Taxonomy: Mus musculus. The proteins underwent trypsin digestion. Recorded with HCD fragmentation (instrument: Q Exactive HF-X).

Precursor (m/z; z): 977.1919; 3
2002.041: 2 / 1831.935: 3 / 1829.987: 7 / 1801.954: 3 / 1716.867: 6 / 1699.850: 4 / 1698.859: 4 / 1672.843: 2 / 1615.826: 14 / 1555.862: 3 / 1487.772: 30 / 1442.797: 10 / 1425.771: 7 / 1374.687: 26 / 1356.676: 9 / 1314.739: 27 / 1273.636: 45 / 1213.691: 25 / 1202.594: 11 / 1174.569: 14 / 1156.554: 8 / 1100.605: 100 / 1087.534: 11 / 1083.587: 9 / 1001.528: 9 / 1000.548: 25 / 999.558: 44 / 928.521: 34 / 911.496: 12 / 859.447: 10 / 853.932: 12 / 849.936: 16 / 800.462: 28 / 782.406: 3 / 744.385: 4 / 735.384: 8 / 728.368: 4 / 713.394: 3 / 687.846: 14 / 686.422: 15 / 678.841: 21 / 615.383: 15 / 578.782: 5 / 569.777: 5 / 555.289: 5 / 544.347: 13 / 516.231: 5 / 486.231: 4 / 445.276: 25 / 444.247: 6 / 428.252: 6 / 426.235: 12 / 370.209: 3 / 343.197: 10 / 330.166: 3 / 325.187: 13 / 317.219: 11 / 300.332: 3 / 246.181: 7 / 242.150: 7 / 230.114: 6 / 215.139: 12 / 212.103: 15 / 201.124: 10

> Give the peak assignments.
246.181 y2 +VK, 317.219 y3 +A, 445.276 y4 +Q, 544.347 y5 +V, 615.383 y6 +A, 686.422 y7 +A, 800.462 y8 +N, 928.521 y9 +Q, 999.558 y10 +A, 1100.605 y11 +T, 1213.691 y12 +I, 1314.739 y13 +T, 1442.797 y14 +Q, 201.124 b2 +SL, 330.166 b3 +E, 516.231 b5 +DA, 1087.534 b10, 1174.569 b11 +S, 1273.636 b12 +V, 1374.687 b13 +T, 687.846 b13²⁺, 1487.772 b14 +L, 744.385 b14²⁺, 1615.826 b15 +Q, 1716.867 b16 +T, 2002.041 b19 +ITA, 1001.528 b19²⁺, 428.252 y4-NH3, 911.496 y9-NH3, 1083.587 y11-NH3, 1425.771 y14-NH3, 713.394 y14-NH3²⁺, 1156.554 b11-H2O, 578.782 b11-H2O²⁺, 1356.676 b13-H2O, 678.841 b13-H2O²⁺, 735.384 b14-H2O²⁺, 1698.859 b16-H2O, 1699.850 b16-NH3, 849.936 b16-H2O²⁺, 212.103 internal-QT-H2O, 215.139 internal-TL, 230.114 internal-QT, 242.150 internal-LQ, 325.187 internal-TLQ-H2O, 343.197 internal-TLQ, 370.209 internal-AAVQ, 444.247 internal-TLQT

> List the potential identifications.
SLEDALNRTSSVTLQTITAQNAAVQAVK
Confidence: confident, 99%